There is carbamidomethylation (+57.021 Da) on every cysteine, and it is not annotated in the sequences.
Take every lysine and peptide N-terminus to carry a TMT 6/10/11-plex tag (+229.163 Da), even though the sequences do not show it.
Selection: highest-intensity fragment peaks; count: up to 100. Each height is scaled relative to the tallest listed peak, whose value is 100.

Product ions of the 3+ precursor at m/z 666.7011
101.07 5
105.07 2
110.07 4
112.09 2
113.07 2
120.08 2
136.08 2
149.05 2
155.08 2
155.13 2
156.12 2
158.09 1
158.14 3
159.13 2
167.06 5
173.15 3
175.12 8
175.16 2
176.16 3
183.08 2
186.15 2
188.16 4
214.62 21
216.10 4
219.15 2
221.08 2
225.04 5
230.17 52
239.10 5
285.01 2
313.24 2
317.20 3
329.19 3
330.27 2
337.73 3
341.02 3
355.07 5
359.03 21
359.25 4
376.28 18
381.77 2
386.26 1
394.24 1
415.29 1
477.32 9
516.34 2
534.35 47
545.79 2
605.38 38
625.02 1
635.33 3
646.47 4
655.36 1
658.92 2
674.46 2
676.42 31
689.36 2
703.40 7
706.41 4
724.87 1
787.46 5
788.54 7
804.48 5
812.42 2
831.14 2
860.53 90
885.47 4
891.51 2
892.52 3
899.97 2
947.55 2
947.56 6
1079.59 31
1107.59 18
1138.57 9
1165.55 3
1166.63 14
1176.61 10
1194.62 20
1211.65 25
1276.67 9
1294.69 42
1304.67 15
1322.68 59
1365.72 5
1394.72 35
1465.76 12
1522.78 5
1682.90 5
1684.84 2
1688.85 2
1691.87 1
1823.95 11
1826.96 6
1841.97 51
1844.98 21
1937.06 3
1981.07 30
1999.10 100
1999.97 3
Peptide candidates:
1. SKADSCSQAAGTK [0.99]
Chemical formula: C74[13C]12H147N20[15N]3O28S; Calculated mass: 1997.0820 Da; Mass error: -0.3 ppm; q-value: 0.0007; Neutral mass: 1997.081 Da; Order taken from the database: A3-D4
Peak assignments: 376.28 (y1); 477.32 (y2); 534.35 (y3); 605.38 (y4); 676.42 (y5); 804.48 (y6); 891.51 (y7); 1138.57 (y9); 317.20 (b1); 674.46 (b2); 337.73 (b2²⁺); 860.53 (b4); 947.56 (b5); 1107.59 (b6); 1194.62 (b7); 1322.68 (b8); 516.34 (y3-H2O); 787.46 (y6-NH3); 1176.61 (b7-H2O); 1304.67 (b8-H2O); 646.47 (a2); 1079.59 (a6); 1166.63 (a7); 1294.69 (a8); 101.07 (imm(Q)); 230.17 (cleaved tag)

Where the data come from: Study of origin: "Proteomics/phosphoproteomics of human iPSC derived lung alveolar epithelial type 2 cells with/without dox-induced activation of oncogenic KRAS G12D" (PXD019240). The analysed material came from Homo sapiens. Peptides were generated by digestion with trypsin. Acquisition was done on Q Exactive HF-X. Where isotope peaks gave a fragment's charge, it was converted to its singly charged m/z.